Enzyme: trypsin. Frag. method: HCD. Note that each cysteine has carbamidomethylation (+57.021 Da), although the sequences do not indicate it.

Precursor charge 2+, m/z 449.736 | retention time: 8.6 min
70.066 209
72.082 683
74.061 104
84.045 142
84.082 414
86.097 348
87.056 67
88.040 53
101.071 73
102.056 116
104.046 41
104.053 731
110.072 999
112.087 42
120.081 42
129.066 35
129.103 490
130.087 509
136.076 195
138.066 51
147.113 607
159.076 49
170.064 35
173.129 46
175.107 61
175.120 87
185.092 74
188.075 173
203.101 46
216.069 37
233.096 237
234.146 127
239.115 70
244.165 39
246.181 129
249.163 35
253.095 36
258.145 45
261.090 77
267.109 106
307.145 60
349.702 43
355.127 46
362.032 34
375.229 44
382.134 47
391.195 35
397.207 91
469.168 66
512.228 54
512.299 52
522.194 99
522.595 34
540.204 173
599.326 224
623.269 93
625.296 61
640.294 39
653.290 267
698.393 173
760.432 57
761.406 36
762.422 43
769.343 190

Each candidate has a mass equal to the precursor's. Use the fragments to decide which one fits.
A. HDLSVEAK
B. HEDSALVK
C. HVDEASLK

Answer: B
Matched b and y ions by option: 3 for A, 8 for B and 2 for C.

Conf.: near certain
What each peak is: y1 147.113; y2 246.181; y7 761.406; b2 267.109; b3 382.134; b4 469.168; b5 540.204; b6 653.290; y1-H2O 129.103; y1-NH3 130.087; b5-H2O 522.194; a2 239.115; a6 625.296; int. SA 159.076; imm(V) 72.082; imm(E-H2O) 84.045; imm(K-NH3) 84.082; imm(L/I) 86.097; imm(D) 88.040; imm(E) 102.056; imm(H) 110.072